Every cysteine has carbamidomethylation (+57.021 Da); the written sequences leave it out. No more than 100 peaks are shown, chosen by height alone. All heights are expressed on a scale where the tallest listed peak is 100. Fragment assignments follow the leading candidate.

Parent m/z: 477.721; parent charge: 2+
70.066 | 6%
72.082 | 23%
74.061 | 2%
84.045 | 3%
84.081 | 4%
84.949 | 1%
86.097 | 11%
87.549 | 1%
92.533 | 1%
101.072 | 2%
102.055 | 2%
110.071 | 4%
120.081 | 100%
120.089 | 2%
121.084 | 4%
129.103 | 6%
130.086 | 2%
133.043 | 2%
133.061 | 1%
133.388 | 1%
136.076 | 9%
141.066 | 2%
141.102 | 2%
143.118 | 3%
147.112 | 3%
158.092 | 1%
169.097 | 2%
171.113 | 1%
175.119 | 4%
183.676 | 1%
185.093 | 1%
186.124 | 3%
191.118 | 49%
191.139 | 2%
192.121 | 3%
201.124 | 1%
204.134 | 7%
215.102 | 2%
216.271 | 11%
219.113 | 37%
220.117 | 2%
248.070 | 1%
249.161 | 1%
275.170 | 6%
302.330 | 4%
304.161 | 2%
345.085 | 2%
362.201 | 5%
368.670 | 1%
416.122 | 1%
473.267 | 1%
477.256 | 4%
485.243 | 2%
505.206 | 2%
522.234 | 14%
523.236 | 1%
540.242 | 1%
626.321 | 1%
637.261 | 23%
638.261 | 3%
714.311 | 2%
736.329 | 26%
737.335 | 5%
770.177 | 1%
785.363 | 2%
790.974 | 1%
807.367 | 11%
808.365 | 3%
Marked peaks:
147.112 → y1 +K
204.134 → y2 +G
275.170 → y3 +A
362.201 → y4 +S
522.234 → y5 +C
637.261 → y6 +D
736.329 → y7 +V
368.670 → y7^2
807.367 → y8 +A
219.113 → b2 +FA
129.103 → y1-H2O
130.086 → y1-NH3
186.124 → y2-H2O
505.206 → y5-NH3
191.118 → a2
143.118 → int. AV-CO
171.113 → int. AV
215.102 → int. VD
248.070 → int. CS
72.082 → Imm-V
84.081 → Imm-K-NH3
120.081 → Imm-F
133.043 → Imm-C(cam)
121.084 → Imm-F+i
192.121 → a2+i
220.117 → b2+i
523.236 → y5+i
638.261 → y6+i
737.335 → y7+i
808.365 → y8+i
Best match: FAVDCSAGK
Confidence in the match: 99%
Modifications: only the fixed ones; Elemental formula: C40H63N11O14S; Calculated mass: 953.4277 Da; Backbone bonds with an ion: 8 of 8; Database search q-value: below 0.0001; From protein: Large ribosomal subunit protein eL22 (QR46_3012, A0A132NSD8); Location: 23-31; Species: Giardia duodenalis; Residues the ladder does not order: none

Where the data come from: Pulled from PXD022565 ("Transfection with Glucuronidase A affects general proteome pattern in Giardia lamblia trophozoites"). Sample from Giardia duodenalis assemblage B. The digesting enzyme was trypsin. Instrument and fragmentation method: Q Exactive HF, HCD.